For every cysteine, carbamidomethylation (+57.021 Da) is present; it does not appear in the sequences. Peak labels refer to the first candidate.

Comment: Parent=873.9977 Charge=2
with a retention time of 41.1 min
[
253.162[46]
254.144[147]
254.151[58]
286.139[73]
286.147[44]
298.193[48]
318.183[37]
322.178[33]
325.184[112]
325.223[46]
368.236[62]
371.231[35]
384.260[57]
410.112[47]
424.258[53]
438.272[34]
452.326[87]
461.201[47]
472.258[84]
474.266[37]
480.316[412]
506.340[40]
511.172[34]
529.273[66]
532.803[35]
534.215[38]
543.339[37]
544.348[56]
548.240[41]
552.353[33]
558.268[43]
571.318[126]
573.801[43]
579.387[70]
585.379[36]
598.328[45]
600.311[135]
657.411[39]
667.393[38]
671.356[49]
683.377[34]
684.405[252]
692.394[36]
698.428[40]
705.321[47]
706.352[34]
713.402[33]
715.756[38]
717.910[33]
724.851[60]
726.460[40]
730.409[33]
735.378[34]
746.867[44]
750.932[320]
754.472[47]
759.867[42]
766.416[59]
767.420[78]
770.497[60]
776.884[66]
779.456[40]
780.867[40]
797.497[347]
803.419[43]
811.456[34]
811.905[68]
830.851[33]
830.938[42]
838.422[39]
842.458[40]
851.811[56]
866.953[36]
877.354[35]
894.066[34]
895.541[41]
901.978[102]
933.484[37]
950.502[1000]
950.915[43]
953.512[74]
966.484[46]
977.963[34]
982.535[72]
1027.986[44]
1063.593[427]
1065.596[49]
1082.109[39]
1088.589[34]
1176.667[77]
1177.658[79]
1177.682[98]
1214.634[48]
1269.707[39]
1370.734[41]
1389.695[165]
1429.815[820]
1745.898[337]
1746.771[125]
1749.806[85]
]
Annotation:
internal-PGV	254.15
b3	318.18
internal-APGV	325.18
b5	472.26
internal-PGVLL	480.32
b6	571.32
y6	598.33
b7	684.41
y16^2+	750.93
y8	766.42
b8	797.50
y10-NH3	933.48
y10	950.50
y11	1063.59
y12	1176.67
y15	1429.82
Possible peptides:
#1 VFAPGVLLPSPAGPTPAR 0.90
Modifications: none; Calculated monoisotopic mass: 1745.9828 Da; Species: Caulobacter vibrioides; Observed mass: 1745.981 Da

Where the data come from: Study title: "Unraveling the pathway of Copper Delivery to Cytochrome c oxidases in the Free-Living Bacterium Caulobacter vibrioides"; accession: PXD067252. Sample species: Caulobacter vibrioides NA1000. The sample: strain: NA1000; material: whole cells. The enzyme used for digestion was trypsin. Acquired on timsTOF Pro.